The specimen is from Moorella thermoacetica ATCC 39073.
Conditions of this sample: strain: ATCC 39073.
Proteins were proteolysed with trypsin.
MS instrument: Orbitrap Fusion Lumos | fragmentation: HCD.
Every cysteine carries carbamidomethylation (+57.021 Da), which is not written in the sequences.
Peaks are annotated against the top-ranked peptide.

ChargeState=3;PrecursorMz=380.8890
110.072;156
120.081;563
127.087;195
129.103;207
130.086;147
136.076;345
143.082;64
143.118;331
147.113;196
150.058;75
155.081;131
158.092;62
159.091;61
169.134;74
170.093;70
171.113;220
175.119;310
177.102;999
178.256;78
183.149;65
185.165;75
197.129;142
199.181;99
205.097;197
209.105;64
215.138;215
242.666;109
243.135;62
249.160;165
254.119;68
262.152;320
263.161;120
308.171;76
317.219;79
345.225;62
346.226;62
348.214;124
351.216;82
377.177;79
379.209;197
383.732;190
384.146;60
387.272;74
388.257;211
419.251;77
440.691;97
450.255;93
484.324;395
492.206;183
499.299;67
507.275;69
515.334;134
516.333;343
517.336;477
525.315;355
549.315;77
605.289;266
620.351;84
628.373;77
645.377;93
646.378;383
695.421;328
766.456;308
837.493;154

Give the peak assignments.
110.072 [H immonium]; 120.081 [F immonium]; 129.103 [y1-18]; 130.086 [y1-17]; 147.113 [y1]; 177.102 [a2]; 205.097 [b2]; 263.161 [y5^2+]; 308.171 [internal-GIH]; 317.219 [y3]; 348.214 [y7^2+]; 379.209 [internal-AGIH]; 383.732 [y8^2+]; 388.257 [y4]; 419.251 [y9^2+]; 525.315 [y5]; 695.421 [y7]; 766.456 [y8]; 837.493 [y9]

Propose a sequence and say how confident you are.
GFVAAGIHAGLK (prob. 0.99)

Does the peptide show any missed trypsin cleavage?
None present.

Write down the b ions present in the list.
b2.

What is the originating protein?
Arginine biosynthesis bifunctional protein ArgJ (argJ, Q2RG63), residues 17 to 28; it is shared, with other genes numbering 1.